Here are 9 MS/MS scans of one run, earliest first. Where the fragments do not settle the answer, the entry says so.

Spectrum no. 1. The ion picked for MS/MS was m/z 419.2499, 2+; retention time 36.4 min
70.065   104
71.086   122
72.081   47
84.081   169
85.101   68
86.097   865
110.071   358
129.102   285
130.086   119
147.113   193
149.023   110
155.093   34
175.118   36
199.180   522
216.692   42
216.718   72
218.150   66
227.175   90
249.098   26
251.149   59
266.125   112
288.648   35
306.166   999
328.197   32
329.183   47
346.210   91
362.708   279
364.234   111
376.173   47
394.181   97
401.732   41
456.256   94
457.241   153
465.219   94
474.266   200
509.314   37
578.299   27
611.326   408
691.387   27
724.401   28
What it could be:
  LLHQQAK: 99%
Explained intensity: 86% | Backbone bonds with an ion: 6 of 6 | Protein match: Lactotransferrin (LTF, P02788) | Organism: Homo sapiens
Ions assigned: K-NH3 immonium = 84.081, L/I immonium = 86.097, H immonium = 110.071, y1-H2O = 129.102, y1-NH3 = 130.086, y1 = 147.113, a2 = 199.180, y2 = 218.150, b2 = 227.175, int. LH = 251.149, int. HQ = 266.125, y5²⁺ = 306.166, y3-H2O = 328.197, y3-NH3 = 329.183, y3 = 346.210, y6²⁺ = 362.708, b3 = 364.234, int. HQQ = 394.181, y4-H2O = 456.256, y4-NH3 = 457.241, int. HQQA = 465.219, y4 = 474.266, y5 = 611.326, b6 = 691.387

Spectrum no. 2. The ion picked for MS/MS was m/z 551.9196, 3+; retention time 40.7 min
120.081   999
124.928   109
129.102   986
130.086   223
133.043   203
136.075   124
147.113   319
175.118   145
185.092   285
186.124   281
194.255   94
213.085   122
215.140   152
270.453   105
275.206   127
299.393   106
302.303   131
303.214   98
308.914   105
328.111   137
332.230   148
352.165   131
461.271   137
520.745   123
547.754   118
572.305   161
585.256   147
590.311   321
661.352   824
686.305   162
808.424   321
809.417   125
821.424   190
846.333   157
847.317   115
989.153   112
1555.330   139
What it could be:
  [Delta:H(2)C(2)]-ADDKETC[Carbamidomethyl]FAEEGKK: 90%
Explained intensity: 73% | Backbone bonds with an ion: 11 of 13 | Protein match: Albumin (ALB, P02768) | Organism: Homo sapiens
Ions assigned: F immonium = 120.081, y1-H2O = 129.102, y1-NH3 = 130.086, C(cam) immonium = 133.043, y1 = 147.113, a2 = 185.092, int. GK = 186.124, b2 = 213.085, y2 = 275.206, b3 = 328.111, y3 = 332.230, y4 = 461.271, y5-H2O = 572.305, b5 = 585.256, y5 = 590.311, y6 = 661.352, b6 = 686.305, y7 = 808.424, b7 = 846.333

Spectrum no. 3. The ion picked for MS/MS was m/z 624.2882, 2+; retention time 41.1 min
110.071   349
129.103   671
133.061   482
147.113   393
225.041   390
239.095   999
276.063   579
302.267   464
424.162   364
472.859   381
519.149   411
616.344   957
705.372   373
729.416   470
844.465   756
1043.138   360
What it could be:
  DC[Carbamidomethyl]QDIANK[Formyl]GAK: 65%
  anything else: 35%
Ions assigned: y1-H2O = 129.103, y1 = 147.113, b2 = 276.063, b4 = 519.149, y6 = 616.344, y7 = 729.416, y8 = 844.465

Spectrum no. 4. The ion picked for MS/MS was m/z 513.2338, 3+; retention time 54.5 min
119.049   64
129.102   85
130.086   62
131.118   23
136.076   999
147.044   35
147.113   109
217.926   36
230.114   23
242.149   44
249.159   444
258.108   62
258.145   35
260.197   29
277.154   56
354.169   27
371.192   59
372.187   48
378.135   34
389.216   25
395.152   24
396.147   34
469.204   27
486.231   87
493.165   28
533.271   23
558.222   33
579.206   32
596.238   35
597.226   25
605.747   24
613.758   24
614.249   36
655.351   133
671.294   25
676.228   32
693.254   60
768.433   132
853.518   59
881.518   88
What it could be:
  YLQEIYNSNNQK, carrying an aluminium ion in place of three protons (+23.958 Da) at an undetermined site: 40%
  anything else: 60%
Ions assigned: y1-H2O = 129.102, y1-NH3 = 130.086, Y immonium = 136.076, y1 = 147.113, int. LQ = 242.149, a2 = 249.159, y2-NH3 = 258.145, b2 = 277.154, y3-NH3 = 372.187, y3 = 389.216, int. LQE[Cation:Al] = 395.152, y4-NH3 = 486.231, b4 = 558.222, b5 = 671.294

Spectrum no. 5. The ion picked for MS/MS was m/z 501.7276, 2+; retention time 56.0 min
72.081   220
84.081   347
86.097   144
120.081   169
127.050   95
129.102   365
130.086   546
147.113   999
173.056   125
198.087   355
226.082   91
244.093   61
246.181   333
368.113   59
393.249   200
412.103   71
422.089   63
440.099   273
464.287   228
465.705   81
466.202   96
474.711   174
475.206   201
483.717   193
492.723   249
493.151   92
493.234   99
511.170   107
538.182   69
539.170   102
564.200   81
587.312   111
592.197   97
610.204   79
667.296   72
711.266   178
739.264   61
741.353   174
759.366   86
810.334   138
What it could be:
  DGAGDVAFVK, carrying an aluminium ion in place of three protons (+23.958 Da) at an undetermined site: 90%
Protein match: Serotransferrin (TF, P02787) | Organism: Homo sapiens
Ions assigned: V immonium = 72.081, K-NH3 immonium = 84.081, F immonium = 120.081, y1-H2O = 129.102, y1-NH3 = 130.086, y1 = 147.113, b2 = 173.056, b3-H2O = 226.082, b3 = 244.093, y2 = 246.181, y3 = 393.249, a5 = 412.103, b5-H2O = 422.089, b5 = 440.099, y4 = 464.287, precursor-H2O²⁺ = 492.723, a6 = 511.170, b6 = 539.170, b7-H2O = 592.197, b7 = 610.204, b8-H2O = 739.264, y7-H2O = 741.353, y7 = 759.366

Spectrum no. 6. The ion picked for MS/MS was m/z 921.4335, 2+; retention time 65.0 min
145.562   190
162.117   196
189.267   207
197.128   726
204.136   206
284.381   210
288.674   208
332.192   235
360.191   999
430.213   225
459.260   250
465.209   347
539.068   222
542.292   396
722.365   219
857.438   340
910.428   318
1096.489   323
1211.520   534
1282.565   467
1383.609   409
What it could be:
  [Delta:H(2)C(2)]-LGYVTADGETSGSITC[Carbamidomethyl]GK: 85%
  anything else: 15%
Explained intensity: 72% | Backbone bonds with an ion: 9 of 17 | Protein match: Complement factor H (CFH, P08603) | Organism: Homo sapiens
Ions assigned: b2 = 197.128, y2 = 204.136, a3 = 332.192, b3 = 360.191, b4 = 459.260, y4 = 465.209, b5-H2O = 542.292, y9 = 910.428, y11 = 1096.489, y12 = 1211.520, y13 = 1282.565, y14 = 1383.609

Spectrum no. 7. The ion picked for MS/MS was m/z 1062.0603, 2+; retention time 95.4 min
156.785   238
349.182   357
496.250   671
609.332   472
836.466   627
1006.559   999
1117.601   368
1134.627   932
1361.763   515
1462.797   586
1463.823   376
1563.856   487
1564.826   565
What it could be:
  DSLSRTTN[Deamidated]IQGINLLFSSR: 45%
  DSLSRTTNIQGINLLFSSR via the M+1 peak: 35%
  DSLSRTTNIQ[Deamidated]GINLLFSSR: 5%
Ions assigned under the best match: y3 = 349.182, y4 = 496.250, y5 = 609.332, y7 = 836.466, y9 = 1006.559, y10-NH3 = 1117.601, y10 = 1134.627, y14 = 1564.826

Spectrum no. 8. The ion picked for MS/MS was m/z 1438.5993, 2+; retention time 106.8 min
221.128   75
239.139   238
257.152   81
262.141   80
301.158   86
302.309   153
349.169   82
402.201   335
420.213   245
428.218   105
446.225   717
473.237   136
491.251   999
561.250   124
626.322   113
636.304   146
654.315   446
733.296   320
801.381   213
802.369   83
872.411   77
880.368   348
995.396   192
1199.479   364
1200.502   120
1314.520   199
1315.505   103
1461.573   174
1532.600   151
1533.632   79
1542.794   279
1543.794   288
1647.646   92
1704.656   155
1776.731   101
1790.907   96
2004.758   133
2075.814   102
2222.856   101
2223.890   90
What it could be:
  [Acetyl]-LTYAYFAGGDAGDAFDGFDFGDDPSDK: 90%
Explained intensity: 81% | Backbone bonds with an ion: 19 of 26 | Protein match: Fibrinogen gamma chain (FGG, P02679) | Organism: Homo sapiens
Ions assigned: b2-H2O = 239.139, b2 = 257.152, y2 = 262.141, y3 = 349.169, b3-H2O = 402.201, b3 = 420.213, y4-H2O = 428.218, y4 = 446.225, b4-H2O = 473.237, b4 = 491.251, y5 = 561.250, a5 = 626.322, b5-H2O = 636.304, b5 = 654.315, y7 = 733.296, b6 = 801.381, b7 = 872.411, y8 = 880.368, y9 = 995.396, y11 = 1199.479, y12 = 1314.520, y13 = 1461.573, y14 = 1532.600, y15 = 1647.646, y16 = 1704.656, y20 = 2004.758, y21 = 2075.814, y22 = 2222.856

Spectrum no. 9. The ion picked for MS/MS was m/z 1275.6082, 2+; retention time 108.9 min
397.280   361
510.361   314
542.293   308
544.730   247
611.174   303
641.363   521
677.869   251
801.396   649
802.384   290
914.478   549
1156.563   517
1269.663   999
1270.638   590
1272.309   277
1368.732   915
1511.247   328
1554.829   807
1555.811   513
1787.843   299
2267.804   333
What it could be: not identified

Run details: The sample material stems from Homo sapiens. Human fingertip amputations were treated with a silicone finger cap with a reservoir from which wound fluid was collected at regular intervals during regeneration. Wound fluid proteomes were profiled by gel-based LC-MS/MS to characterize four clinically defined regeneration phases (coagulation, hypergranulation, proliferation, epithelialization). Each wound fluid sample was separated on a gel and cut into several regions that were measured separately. The sample: material: wound fluid; clinical group: fingertip amputation wound; treatment: silicone finger cap. The proteins had been digested by trypsin. Mass spectrometer: Q Exactive HF.